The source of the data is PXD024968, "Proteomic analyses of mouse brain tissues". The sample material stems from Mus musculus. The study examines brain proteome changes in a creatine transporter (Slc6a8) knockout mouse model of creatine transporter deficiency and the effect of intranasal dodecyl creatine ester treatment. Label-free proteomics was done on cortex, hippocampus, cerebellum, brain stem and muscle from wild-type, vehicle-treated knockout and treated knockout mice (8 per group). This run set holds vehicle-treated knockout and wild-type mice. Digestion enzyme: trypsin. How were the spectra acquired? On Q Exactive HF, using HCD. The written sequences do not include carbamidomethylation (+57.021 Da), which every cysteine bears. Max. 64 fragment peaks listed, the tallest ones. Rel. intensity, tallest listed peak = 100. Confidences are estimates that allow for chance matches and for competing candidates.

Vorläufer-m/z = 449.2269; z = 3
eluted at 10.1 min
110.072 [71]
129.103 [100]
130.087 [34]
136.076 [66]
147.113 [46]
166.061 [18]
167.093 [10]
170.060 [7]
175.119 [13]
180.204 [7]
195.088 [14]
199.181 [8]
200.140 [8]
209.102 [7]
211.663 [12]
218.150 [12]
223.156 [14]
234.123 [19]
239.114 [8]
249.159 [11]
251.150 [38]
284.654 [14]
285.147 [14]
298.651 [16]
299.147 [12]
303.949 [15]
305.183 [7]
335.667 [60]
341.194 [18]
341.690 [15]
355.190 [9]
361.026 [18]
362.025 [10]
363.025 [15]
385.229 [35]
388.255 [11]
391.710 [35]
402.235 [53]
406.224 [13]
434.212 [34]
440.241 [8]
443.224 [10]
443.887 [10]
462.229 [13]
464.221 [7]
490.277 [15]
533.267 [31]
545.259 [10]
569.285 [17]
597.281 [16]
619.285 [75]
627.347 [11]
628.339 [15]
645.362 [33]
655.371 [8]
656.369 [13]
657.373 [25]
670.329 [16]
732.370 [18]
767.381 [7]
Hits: {"QKGHYIGCPSAK": 0.99}
Modifications: only the fixed ones
Formula: C58H92N18O17S
Calculated monoisotopic mass: 1344.6609 Da
Precursor error: -1.5 ppm
Bonds covered: 7 of 11
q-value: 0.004
Protein's organism: Mus musculus
Residues whose order the peaks leave open: Q1-K2, G3-Y5, G7-C8
Identified fragments:
  129.10 y1-18
  619.29 y6
  110.07 H immonium
  136.08 Y immonium
  402.24 y4
  147.11 y1
  130.09 y1-17
  434.21 b4-17
  732.37 y7
  298.65 b5-18^2
  597.28 b5-17
  218.15 y2
  299.15 b5-17^2
  545.26 y10^2
  443.22 parent-18^3
  355.19 b6-18^2
  200.14 y2-18
  767.38 b7-17
  305.18 y3